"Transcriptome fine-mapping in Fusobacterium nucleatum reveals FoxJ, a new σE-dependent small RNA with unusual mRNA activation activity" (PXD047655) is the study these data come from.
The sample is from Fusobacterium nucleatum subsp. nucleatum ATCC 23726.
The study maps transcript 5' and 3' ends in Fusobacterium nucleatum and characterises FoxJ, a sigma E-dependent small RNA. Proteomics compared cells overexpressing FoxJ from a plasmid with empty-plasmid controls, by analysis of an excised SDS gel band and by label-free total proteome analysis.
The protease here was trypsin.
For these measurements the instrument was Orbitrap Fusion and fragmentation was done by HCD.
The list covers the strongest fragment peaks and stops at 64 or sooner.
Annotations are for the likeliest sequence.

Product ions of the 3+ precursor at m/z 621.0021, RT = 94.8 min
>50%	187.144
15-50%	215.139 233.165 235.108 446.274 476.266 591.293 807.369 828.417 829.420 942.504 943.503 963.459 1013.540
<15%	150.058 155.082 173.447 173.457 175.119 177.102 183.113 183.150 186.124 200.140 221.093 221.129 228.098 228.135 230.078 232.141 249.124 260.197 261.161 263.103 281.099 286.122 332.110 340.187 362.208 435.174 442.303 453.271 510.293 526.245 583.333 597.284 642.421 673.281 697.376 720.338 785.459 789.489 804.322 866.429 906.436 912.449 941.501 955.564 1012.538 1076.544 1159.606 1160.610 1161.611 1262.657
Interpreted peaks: 175.119 y1 +R, 232.141 y2 +G, 476.266 y4 +MI, 591.293 y5 +D, 720.338 y6 +E, 807.369 y7 +S, 906.436 y8 +V, 963.459 y9 +G, 1076.544 y10 +L, 261.161 b2 +FL, 446.274 b4 +GK, 785.459 b7 +PLE, 955.564 b9 +LG, 233.165 a2, 332.110 internal-SED, 340.187 internal-PLE, 453.271 internal-PLEL, 510.293 internal-PLELG
Suggested sequence: FLGKPLELGVSEDMIGR (confidence 0.99)
PTMs: none | Calculated monoisotopic mass: 1859.9815 Da | Precursor mass error: +1.6 ppm | Backbone bonds with an ion: 11 of 16 | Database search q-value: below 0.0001 | Protein: V-type ATP synthase beta chain (atpB, Q8RI79) | Species: Fusobacterium nucleatum | Neutral mass: 1859.984 Da | Residues whose order the peaks leave open: F1-L2, G3-K4, P5-E7, M14-I15